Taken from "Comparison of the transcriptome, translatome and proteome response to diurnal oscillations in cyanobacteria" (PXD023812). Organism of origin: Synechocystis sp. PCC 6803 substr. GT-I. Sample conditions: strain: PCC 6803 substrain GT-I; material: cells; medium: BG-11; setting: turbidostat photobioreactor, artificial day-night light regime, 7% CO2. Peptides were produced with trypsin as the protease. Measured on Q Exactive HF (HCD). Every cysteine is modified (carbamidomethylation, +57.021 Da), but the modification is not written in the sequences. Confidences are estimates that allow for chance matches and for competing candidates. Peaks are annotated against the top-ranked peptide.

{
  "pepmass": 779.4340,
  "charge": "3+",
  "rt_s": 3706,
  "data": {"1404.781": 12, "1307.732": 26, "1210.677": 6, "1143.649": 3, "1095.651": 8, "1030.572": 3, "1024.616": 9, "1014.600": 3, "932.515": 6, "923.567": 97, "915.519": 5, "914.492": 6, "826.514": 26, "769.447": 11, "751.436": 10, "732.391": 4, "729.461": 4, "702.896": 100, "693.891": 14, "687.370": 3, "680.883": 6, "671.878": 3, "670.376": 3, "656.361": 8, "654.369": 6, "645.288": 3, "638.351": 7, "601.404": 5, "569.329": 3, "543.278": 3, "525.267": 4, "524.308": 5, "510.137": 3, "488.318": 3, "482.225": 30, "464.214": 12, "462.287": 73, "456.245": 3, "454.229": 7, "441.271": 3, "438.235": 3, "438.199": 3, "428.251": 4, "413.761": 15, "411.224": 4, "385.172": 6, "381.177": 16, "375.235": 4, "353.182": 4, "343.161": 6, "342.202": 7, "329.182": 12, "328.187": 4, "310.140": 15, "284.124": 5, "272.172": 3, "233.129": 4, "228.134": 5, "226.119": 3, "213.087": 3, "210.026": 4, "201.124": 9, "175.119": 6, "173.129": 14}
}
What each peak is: y1 +R 175.119, y3 +TV 375.235, y4 +L 488.318, y5 +L 601.404, y6 +Q 729.461, y7 +P 826.514, y7 2+ 413.761, y8 +P 923.567, y8 2+ 462.287, y9 +T 1024.616, y10 +A 1095.651, y11 +D 1210.677, y12 +P 1307.732, y12 2+ 654.369, y13 +P 1404.781, y13 2+ 702.896, b2 +TV 201.124, b3 +Q 329.182, b4 +V 428.251, b5 +D 543.278, b6 +L 656.361, b7 +L 769.447, b8 +Y 932.515, y13-H2O 2+ 693.891, b4-NH3 411.224, b5-H2O 525.267, b6-H2O 638.351, b7-H2O 751.436, b8-H2O 914.492, a2 173.129, int PD 213.087, int PQ 226.119, int VQ 228.134, int PDA 284.124, int PPD 310.140, int VDL 328.187, int DLL 342.202, int QVD 343.161, int PPDA 381.177, int PDAT 385.172, int VDLL 441.271, int QVDL 456.245, int PPDAT 482.225
Peptide call: TVQVDLLYPPDATPPQLLTVR
Confidence: very high
Modified residues: none | Chemical formula: C107H174N26O32 | Calculated monoisotopic mass: 2335.2787 Da | Mass error: +0.6 ppm | Share of listed intensity explained: 88% | Bond coverage: 18 of 20